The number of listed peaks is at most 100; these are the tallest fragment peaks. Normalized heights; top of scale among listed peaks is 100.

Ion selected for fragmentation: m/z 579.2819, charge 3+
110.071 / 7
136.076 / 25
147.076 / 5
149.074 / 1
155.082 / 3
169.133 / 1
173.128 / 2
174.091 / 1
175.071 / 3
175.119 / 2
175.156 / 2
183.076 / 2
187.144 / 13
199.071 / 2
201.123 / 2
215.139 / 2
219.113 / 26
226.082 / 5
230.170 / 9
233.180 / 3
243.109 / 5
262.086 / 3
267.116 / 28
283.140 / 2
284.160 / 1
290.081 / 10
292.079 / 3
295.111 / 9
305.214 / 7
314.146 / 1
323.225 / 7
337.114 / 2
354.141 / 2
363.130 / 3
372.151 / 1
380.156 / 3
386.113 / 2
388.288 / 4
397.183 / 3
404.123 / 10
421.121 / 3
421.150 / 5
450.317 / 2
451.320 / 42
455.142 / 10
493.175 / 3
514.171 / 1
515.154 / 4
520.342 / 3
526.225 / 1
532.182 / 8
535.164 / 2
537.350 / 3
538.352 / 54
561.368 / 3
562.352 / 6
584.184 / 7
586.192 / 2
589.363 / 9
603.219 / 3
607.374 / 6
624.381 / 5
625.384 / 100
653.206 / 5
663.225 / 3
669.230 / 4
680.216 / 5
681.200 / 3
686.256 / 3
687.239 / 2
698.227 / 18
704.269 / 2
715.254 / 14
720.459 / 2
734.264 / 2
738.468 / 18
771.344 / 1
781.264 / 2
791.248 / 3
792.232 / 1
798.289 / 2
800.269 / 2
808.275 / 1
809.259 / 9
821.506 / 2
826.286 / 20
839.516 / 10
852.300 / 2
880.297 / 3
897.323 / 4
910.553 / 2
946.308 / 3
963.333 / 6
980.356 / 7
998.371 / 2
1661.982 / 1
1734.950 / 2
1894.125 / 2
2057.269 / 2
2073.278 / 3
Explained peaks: 451.320 is y1 +K[TMTpro], 538.352 is y2 +S, 625.384 is y3 +S, 738.468 is y4 +I, 839.516 is y5 +T, 910.553 is y6 +A, 295.111 is b2 +YM, 455.142 is b3 +C[Carbamidomethyl], 584.184 is b4 +E, 698.227 is b5 +N, 826.286 is b6 +Q, 897.323 is b7 +A, 998.371 is b8 +T, 520.342 is y2-H2O, 607.374 is y3-H2O, 720.459 is y4-H2O, 821.506 is y5-H2O, 680.216 is b5-H2O, 681.200 is b5-NH3, 808.275 is b6-H2O, 809.259 is b6-NH3, 880.297 is b7-NH3, 980.356 is b8-H2O, 267.116 is a2, 798.289 is a6, 147.076 is internal SS-CO, 173.128 is internal IS-CO, 175.071 is internal SS, 187.144 is internal TI-CO, 201.123 is internal IS, 215.139 is internal TI, 243.109 is internal NQ, 262.086 is internal C[Carbamidomethyl]E-CO, 290.081 is internal C[Carbamidomethyl]E, 292.079 is internal MC[Carbamidomethyl], 314.146 is internal NQA, 354.141 is internal ENQ-H2O, 372.151 is internal ENQ, 386.113 is internal C[Carbamidomethyl]EN-H2O, 404.123 is internal C[Carbamidomethyl]EN, 421.121 is internal MC[Carbamidomethyl]E, 532.182 is internal C[Carbamidomethyl]ENQ, 535.164 is internal MC[Carbamidomethyl]EN, 136.076 is Imm-Y, 305.214 is cleaved tag
Best match: YMC[Carbamidomethyl]ENQATISSK[TMTpro] (prob. 99%)
Modified residues: carbamidomethylation on C3 and a TMTpro tag on K12
Molecular formula: C66[13C]7H119N17[15N]2O25S2
Mass error: -0.2 ppm
Explained intensity: 70%
Bonds covered: 10 of 11
Taxon: Rattus norvegicus
Measured neutral mass: 1734.824 Da
Stretches of unproven order: Y1-M2

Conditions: The origin of the sample is Rattus norvegicus. Digestion of the proteins employed trypsin. Data were collected on Q Exactive HF.